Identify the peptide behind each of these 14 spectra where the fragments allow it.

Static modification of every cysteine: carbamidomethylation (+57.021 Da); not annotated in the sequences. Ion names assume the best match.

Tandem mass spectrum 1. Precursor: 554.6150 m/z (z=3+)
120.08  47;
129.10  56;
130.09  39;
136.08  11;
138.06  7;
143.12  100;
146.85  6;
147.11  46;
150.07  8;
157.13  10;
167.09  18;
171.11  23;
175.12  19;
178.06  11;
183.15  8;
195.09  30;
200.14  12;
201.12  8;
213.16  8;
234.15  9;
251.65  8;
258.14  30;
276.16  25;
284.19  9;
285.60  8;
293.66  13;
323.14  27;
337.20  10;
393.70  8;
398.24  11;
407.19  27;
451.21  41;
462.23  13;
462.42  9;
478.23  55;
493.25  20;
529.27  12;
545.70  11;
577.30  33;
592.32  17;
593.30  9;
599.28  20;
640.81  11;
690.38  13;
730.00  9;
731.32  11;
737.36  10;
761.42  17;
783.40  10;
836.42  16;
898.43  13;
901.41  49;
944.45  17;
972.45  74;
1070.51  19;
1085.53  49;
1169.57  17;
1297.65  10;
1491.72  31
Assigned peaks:
- y1 +K, 147.11
- y2 +E, 276.16
- y3 +M, 407.19
- y4 +A, 478.23
- y5 +V, 577.30
- y6 +L, 690.38
- y7 +A, 761.42
- y8 +D[Cation:Na], 898.43
- y10 +AT, 1070.51
- y11 +V, 1169.57
- y12 +Q, 1297.65
- y14 +GH, 1491.72
- b2 +GL, 171.11
- b5 +GHQ, 493.25
- b6 +V, 592.32
- b9 +ATD[Cation:Na], 901.41
- b9++, 451.21
- b10 +A, 972.45
- b11 +L, 1085.53
- y1-H2O, 129.10
- y1-NH3, 130.09
- y2-H2O, 258.14
- y12-NH3++, 640.81
- y14-H2O++, 737.36
- a2, 143.12
- a3, 200.14
- a10, 944.45
- int. GH-CO, 167.09
- int. GH, 195.09
- int. LV, 213.16
- int. ALV, 284.19
- int. GHQ, 323.14
Peptide call: GLGHQVATDALVAMEK plus a sodium ion in place of a proton (+21.982 Da), site not determined, probability 90%
Protein: RNA-splicing ligase RtcB homolog (Rtcb, Q6AYT3) | Protein positions: 264-279

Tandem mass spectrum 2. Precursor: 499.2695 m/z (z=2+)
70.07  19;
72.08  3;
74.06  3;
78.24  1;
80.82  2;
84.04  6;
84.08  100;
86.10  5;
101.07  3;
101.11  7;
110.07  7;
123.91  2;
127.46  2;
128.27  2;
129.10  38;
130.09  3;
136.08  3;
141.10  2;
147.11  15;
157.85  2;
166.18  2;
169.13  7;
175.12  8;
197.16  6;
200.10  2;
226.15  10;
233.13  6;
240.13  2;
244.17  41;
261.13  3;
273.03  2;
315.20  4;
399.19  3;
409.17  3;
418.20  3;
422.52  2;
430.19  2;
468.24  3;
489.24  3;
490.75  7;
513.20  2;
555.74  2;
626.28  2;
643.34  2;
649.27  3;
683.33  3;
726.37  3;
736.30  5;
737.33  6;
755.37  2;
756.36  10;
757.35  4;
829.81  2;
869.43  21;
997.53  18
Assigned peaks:
- y1 +K, 147.11
- y2 +P, 244.17
- y3 +A, 315.20
- y7, 756.36
- y8 +L, 869.43
- b4, 468.24
- b6 +SQ, 683.33
- y1-H2O, 129.10
- y1-NH3, 130.09
- y2-H2O, 226.15
- a1, 101.11
- precursor-NH3++, 490.75
- precursor, 997.53
- immonium P, 70.07
- immonium E-H2O, 84.04
- immonium K-NH3, 84.08
- immonium L/I, 86.10
- immonium Q, 101.07
Peptide call: KLN[Ammonia-loss]ESQAPK, probability 60%; alternatively KLNESQ[Ammonia-loss]APK, probability 10%

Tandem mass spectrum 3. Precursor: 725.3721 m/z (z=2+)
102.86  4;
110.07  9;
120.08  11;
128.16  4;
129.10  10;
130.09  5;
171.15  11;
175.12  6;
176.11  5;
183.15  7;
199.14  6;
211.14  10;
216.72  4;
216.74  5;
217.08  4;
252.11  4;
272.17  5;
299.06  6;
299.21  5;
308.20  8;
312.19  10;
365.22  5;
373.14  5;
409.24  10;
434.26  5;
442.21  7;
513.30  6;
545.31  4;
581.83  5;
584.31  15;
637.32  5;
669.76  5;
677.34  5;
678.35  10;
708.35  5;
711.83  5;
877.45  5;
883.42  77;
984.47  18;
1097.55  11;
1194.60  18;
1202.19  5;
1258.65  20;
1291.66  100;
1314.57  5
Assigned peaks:
- y1 +R, 175.12
- y2 +P, 272.17
- y5 +SPQ, 584.31
- y8 +PSD, 883.42
- y8++, 442.21
- y9 +T, 984.47
- y10 +L, 1097.55
- y11 +P, 1194.60
- y12 +P, 1291.66
- y12-H2O++, 637.32
- int. PL-CO, 183.15
- int. PL, 211.14
- int. PPL, 308.20
- int. PLT, 312.19
- int. TPPL, 409.24
Peptide call: GTPPLTPSDSPQPR, probability 99%
Molecular formula: C62H100N18O22

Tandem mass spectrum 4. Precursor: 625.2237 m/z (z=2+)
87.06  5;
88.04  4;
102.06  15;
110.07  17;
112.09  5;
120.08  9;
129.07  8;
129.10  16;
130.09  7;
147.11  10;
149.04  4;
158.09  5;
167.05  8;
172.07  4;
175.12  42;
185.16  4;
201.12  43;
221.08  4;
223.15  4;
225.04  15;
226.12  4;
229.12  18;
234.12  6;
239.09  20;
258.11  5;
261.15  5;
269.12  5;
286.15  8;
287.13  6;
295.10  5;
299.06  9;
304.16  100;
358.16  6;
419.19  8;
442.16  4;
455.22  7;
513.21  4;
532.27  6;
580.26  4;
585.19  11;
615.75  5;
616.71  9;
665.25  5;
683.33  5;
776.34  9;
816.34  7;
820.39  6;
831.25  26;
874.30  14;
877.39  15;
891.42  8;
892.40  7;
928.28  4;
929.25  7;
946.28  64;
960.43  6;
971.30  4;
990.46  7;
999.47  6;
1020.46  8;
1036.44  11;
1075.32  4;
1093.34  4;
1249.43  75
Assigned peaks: nothing assigned
Peptide call: no confident match

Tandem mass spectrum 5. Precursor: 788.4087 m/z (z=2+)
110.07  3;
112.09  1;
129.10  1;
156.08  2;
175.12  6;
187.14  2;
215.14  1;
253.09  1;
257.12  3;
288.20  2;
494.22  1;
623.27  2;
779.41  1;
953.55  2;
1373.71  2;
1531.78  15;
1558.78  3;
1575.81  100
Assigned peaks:
- y1 +R, 175.12
- y2 +L, 288.20
- y8, 953.55
- b2 +TL, 215.14
- b4 +QE[Cation:Na], 494.22
- b5 +E, 623.27
- a2, 187.14
- precursor-H2O++, 779.41
- precursor, 1575.81
- immonium H, 110.07
- immonium R-NH3, 112.09
Peptide call: TLQEEHVTVTQLR + a sodium ion in place of a proton (+21.982 Da) (site open), probability 40%

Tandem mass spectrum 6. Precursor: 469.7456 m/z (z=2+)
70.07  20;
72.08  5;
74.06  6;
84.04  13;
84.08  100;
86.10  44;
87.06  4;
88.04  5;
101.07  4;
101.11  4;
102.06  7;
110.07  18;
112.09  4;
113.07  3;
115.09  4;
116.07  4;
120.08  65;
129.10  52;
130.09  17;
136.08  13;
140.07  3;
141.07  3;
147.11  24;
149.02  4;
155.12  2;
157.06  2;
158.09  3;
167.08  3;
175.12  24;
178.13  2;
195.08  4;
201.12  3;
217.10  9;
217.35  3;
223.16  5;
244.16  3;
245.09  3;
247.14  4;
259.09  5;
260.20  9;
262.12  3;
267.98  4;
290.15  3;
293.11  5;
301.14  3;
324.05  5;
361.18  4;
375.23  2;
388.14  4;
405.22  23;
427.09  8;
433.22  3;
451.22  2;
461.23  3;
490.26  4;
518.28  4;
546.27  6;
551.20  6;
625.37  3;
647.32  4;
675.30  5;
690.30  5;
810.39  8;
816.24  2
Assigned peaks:
- y1 +K, 147.11
- y2 +I, 260.20
- y4 +EE, 518.28
- y5 +E, 647.32
- y6 +Y, 810.39
- y1-H2O, 129.10
- y1-NH3, 130.09
- a1, 101.11
- precursor-NH3++, 461.23
- int. EEE, 388.14
- int. YEEE, 551.20
- immonium E-H2O, 84.04
- immonium K-NH3, 84.08
- immonium L/I, 86.10
- immonium E, 102.06
- immonium Y, 136.08
Peptide call: KYEEEIK, probability 80%

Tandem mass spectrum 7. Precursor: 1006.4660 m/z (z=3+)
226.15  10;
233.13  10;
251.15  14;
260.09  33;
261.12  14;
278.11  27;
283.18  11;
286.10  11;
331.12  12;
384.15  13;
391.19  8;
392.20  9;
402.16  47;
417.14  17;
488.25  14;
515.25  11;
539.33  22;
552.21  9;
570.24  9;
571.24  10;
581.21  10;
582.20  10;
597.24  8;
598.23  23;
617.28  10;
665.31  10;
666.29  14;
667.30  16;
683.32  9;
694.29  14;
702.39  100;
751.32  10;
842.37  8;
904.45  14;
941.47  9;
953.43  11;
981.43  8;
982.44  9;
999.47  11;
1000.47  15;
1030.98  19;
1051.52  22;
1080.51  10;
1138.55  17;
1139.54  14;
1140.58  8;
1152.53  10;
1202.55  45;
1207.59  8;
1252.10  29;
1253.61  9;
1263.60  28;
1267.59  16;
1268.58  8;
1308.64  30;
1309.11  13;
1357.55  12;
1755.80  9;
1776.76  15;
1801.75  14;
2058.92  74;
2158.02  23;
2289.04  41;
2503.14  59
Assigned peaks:
- y5, 539.33
- y6 +Y, 702.39
- y8 +SD, 904.45
- y9 +F, 1051.52
- y10 +S, 1138.55
- y15, 1776.76
- y17++ +GK, 981.43
- y18 +P, 2058.92
- y19 +V, 2158.02
- y20 +M, 2289.04
- y21++ +D, 1202.55
- y22 +V, 2503.14
- y23++ +I, 1308.64
- b3 +SGD, 260.09
- b4 +A, 331.12
- b5 +A, 402.16
- b6 +I, 515.25
- b5-H2O, 384.15
- b9-H2O, 842.37
- precursor-H2O+++, 1000.47
- int. KP, 226.15
- int. PGK, 283.18
Peptide call: SGDAAIVDMVPGKPMCVESFSDYPPLGR with a sodium ion in place of a proton (+21.982 Da) (unlocalised), probability 90%

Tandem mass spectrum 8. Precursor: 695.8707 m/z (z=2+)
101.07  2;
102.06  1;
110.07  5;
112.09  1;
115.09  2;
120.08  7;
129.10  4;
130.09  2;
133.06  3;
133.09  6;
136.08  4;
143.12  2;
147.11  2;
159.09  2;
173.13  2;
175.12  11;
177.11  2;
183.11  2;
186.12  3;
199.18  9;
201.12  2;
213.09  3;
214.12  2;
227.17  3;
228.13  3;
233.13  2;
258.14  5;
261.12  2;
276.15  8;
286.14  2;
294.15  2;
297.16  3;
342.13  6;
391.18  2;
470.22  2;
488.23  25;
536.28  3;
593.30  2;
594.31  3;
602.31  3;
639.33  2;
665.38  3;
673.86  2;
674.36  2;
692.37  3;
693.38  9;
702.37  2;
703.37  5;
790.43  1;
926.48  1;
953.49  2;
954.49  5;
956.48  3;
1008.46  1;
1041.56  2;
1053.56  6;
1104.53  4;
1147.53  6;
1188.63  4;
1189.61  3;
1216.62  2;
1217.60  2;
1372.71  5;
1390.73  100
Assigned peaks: nothing assigned
Peptide call: not identified

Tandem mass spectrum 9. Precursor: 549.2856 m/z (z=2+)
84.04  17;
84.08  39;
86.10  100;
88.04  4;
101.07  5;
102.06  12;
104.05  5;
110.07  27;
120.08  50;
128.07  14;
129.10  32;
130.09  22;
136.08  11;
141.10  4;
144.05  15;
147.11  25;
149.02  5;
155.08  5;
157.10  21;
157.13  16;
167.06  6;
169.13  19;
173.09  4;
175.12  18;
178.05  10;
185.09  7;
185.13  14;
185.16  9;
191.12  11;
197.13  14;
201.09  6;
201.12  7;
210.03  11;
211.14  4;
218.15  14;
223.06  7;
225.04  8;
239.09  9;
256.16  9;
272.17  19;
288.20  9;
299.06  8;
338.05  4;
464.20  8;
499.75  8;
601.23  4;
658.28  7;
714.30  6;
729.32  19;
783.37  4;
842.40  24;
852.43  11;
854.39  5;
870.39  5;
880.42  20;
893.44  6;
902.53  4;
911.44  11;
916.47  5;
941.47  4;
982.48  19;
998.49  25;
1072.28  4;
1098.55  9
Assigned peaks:
- y1 +K, 147.11
- y2 +A, 218.15
- y6, 658.28
- y7 +A, 729.32
- y8 +L, 842.40
- y9 +V, 941.47
- y10 +G, 998.49
- y10++, 499.75
- b2 +VG, 157.10
- b3 +V, 256.16
- b9, 880.42
- y1-NH3, 130.09
- y2-NH3, 201.12
- a2, 129.10
- a9, 852.43
- immonium K-NH3, 84.08
- immonium L/I, 86.10
- immonium M, 104.05
Peptide call: VGVLAASMEAK, carrying a sodium ion in place of a proton (+21.982 Da) at an undetermined site, probability 90%
Protein: LIM domain and actin-binding protein 1 (Lima1, F1LR10) | Protein positions: 499-509

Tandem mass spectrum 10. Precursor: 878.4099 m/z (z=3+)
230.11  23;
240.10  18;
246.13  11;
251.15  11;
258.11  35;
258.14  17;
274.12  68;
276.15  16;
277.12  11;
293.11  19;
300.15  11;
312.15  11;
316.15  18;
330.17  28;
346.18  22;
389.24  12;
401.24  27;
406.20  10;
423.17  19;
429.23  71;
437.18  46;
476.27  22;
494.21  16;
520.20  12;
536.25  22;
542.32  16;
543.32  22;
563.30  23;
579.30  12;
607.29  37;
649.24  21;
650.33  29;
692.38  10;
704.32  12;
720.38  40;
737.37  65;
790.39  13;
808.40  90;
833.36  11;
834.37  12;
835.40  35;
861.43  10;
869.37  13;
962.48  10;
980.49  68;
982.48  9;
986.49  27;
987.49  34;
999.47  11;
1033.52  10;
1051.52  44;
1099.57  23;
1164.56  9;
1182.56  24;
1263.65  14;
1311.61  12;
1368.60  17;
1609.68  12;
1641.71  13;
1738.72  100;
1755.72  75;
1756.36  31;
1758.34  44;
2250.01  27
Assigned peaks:
- y4, 346.18
- y7 +GGF, 607.29
- b4, 401.24
Peptide call: SISIN[Deamidated]LM[Oxidation]GRSTSGFCQGGGVGGFGGGR, probability 20%; alternatively SISINLM[Oxidation]GRSTSGFCQ[Deamidated]GGGVGGFGGGR, probability 20%; alternatively EQPPRFAQPGSFEYEYAM[Oxidation]RWK, probability 10%

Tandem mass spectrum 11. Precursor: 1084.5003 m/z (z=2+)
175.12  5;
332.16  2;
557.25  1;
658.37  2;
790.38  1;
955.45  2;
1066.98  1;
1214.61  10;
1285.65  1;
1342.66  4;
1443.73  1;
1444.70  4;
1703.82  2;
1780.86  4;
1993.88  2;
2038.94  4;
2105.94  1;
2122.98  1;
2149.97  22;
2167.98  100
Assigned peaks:
- y1 +R, 175.12
- y6, 790.38
- y15++, 955.45
- y16 +E, 2038.94
- b16, 1993.88
- precursor, 2167.98
Peptide call: EEELQQTLQQEQNMLER plus a sodium ion in place of a proton (+21.982 Da), site not determined, probability 40%

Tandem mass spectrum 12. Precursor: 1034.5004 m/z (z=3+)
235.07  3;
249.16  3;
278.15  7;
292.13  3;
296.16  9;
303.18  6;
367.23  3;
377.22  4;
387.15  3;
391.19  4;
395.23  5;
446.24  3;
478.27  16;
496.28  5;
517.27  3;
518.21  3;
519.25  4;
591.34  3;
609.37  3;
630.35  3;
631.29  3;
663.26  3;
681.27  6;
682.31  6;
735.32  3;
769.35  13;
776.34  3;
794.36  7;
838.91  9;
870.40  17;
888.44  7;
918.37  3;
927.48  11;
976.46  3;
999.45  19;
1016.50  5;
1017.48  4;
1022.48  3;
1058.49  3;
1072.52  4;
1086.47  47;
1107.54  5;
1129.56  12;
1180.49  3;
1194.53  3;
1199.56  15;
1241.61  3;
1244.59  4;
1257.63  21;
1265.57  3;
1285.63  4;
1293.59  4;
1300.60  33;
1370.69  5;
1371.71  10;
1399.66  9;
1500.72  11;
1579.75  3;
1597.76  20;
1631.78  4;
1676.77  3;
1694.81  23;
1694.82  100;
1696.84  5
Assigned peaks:
- y3 +SER, 391.19
- y4 +Q, 519.25
- y5 +Y, 682.31
- y6 +S, 769.35
- y7 +T, 870.40
- y8 +E, 999.45
- y9 +S, 1086.47
- y10 +L, 1199.56
- y11 +T, 1300.60
- y12 +V, 1399.66
- y13 +T, 1500.72
- y14 +P, 1597.76
- y15 +P, 1694.82
- b6, 681.27
- b7 +I, 794.36
- b9 +LD, 1022.48
- b11 +DG, 1194.53
- b12 +V, 1293.59
- y14-H2O, 1579.75
- y15-H2O++, 838.91
- b6-H2O, 663.26
- b7-H2O, 776.34
- a2, 249.16
- int. PPT-H2O, 278.15
- int. YQ, 292.13
- int. PPT, 296.16
- int. GVLP, 367.23
- int. DDGV, 387.15
- int. PPTV, 395.23
- int. PPTVT, 496.28
Peptide call: IYSSDDILDDGVLPPTVTLSETSYQSER selected as M+1, probability 99%
Molecular formula: C134H210N32O52

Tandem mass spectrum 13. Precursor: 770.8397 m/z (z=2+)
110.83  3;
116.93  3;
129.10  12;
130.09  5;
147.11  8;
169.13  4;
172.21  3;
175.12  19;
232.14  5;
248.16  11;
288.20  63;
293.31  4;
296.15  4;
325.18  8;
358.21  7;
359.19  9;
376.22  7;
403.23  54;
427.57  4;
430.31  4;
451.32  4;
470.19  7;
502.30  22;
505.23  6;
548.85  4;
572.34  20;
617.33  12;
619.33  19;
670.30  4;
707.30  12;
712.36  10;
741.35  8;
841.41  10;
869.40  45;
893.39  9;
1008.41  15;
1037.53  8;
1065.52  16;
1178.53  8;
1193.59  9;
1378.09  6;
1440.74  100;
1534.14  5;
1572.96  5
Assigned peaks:
- y1 +R, 175.12
- y2 +G, 232.14
- y5 +SGE, 505.23
- y7 +SD, 707.30
- y9 +SV, 893.39
- y10 +D, 1008.41
- y12 +GL, 1178.53
Peptide call: SSTSGLDSVSDSGEGR, probability 90%
Molecular formula: C58H97N19O30

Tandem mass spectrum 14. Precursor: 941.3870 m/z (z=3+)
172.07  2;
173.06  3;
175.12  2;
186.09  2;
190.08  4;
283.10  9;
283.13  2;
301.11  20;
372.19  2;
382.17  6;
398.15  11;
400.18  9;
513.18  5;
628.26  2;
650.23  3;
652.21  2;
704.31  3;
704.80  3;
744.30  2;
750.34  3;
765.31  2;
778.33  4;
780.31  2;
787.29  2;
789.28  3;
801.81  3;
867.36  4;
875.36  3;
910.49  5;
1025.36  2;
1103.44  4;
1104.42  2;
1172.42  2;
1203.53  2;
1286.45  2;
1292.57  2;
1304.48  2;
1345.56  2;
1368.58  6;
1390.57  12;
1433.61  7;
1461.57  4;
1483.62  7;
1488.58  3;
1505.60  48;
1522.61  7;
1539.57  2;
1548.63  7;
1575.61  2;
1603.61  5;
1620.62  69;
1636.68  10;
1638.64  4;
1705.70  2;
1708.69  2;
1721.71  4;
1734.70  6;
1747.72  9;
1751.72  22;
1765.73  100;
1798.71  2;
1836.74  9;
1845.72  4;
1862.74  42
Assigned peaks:
- y1 +R, 175.12
- y13, 1488.58
- b17, 1747.72
Peptide call: SSGGPATARCLDCADDLCQACADGHR selected as M+1, probability 40%; alternatively CDHCQRGQWGFPNCRPCVCNGR selected as M+1, probability 20%

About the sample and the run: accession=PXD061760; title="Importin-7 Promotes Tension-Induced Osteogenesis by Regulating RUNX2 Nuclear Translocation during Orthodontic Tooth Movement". The sample originates from Rattus norvegicus. The proteins were cleaved with trypsin. Analysis was carried out on Q Exactive. Processing: isotope clusters collapsed and converted to charge 1; other peaks left as measured.